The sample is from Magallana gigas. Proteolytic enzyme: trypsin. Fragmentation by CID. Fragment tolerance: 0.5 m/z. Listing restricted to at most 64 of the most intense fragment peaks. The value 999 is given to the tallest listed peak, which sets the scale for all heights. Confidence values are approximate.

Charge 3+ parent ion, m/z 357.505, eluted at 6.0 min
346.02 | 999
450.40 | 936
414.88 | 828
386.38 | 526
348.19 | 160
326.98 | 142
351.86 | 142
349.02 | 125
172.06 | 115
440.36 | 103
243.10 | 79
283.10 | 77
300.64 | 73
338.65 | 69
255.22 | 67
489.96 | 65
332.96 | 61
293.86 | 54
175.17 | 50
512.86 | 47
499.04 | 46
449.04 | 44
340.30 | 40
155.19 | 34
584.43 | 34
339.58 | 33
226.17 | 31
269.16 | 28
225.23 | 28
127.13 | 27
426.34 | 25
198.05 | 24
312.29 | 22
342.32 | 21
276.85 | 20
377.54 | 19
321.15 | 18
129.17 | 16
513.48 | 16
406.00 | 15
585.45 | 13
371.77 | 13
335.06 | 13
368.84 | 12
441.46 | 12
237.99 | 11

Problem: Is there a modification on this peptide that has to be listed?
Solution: None.

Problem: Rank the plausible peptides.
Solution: GNAGGQHHHR (near certain)

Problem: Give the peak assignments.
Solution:
172.06 → b2
175.17 → y1
283.10 → b4-NH3
351.86 → precursor-H2O(3+)
386.38 → y6(2+)
414.88 → y7(2+)
450.40 → y8(2+)

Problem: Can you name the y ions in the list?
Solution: y1, y6, y7 and y8.

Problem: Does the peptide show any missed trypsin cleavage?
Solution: There are none.

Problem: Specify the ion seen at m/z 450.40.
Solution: mz=450.40; ion=y8(2+); description=the last 8 residues (AGGQHHHR), charge 2+

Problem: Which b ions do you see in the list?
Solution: b2.